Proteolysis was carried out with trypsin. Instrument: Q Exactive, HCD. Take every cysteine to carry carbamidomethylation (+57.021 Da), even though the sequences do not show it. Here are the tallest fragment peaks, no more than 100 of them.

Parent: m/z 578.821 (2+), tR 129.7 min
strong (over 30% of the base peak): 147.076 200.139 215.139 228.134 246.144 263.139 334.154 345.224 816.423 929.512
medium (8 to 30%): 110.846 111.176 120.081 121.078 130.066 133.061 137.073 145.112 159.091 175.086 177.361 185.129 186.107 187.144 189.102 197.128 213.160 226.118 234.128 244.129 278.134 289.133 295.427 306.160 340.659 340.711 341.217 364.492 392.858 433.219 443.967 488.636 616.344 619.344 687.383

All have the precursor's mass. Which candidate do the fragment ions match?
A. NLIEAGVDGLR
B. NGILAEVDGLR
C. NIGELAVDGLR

Pick A, NLIEAGVDGLR. Matched b and y ions: 7 for A, 1 for B and 3 for C.

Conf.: secure, 99%
Ions assigned: 345.224 -> y3, 616.344 -> y6, 687.383 -> y7, 816.423 -> y8, 929.512 -> y9, 228.134 -> b2, 341.217 -> b3, 200.139 -> a2